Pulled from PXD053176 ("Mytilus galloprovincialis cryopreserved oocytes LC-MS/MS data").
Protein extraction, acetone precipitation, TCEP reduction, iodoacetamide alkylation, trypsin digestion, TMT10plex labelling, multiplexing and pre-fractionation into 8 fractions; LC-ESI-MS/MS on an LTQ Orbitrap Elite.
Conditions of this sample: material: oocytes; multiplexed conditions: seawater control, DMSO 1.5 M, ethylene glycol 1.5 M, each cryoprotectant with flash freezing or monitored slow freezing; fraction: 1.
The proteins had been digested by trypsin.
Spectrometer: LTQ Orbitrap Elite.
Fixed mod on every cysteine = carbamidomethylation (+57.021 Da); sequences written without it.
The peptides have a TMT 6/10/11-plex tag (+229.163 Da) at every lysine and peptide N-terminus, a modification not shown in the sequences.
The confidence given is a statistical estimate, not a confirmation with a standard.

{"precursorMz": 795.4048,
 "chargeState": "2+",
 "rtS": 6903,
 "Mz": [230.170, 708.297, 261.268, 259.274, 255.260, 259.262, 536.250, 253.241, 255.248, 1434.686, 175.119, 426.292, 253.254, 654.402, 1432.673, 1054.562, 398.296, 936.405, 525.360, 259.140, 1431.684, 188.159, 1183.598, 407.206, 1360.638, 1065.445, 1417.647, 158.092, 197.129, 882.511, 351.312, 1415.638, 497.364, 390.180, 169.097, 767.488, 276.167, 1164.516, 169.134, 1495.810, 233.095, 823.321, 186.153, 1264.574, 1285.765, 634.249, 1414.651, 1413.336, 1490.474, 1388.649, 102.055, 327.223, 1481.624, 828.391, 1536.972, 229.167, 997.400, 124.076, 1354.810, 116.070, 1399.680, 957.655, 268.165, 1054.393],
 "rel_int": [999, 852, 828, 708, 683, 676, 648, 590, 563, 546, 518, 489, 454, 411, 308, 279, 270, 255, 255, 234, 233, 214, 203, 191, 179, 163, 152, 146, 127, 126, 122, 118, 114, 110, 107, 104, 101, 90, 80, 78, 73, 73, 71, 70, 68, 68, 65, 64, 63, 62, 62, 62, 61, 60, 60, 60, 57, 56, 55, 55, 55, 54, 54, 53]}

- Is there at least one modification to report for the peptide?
  Modifications to report: none.

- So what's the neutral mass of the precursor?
  1588.795 Da, found by subtracting 1.00728 from the m/z and multiplying the difference by 2.

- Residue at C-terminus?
  Arginine (R)

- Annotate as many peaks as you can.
    175.119 y1 +R
  276.167 y2 +T
  407.206 y3 +M
  536.250 y4 +E
  708.297 y6 +GD
  823.321 y7 +D
  936.405 y8 +L
  1065.445 y9 +E
  1164.516 y10 +V
  327.223 b1 +P
  426.292 b2 +V
  525.360 b3 +V
  654.402 b4 +E
  767.488 b5 +L
  882.511 b6 +D
  1054.562 b8 +GD
  1183.598 b9 +E
  158.092 y1-NH3
  259.140 y2-NH3
  390.180 y3-NH3
  634.249 y5-NH3
  398.296 a2
  497.364 a3
  102.055 imm. E
  230.170 cleaved tag

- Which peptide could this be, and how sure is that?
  {"PVVELDGDEMTR": "99%"}

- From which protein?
  Isocitrate dehydrogenase [NADP] (I1VYX6), residues 47 to 58; it is shared, with other genes numbering 3.

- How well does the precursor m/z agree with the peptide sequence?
  Calculation gives m/z 795.4058, hence an error of -1.2 ppm.

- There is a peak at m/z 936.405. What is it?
  m/z: 936.405 | Ion: y8 | Description: the last 8 residues (LDGDEMTR), charge 1+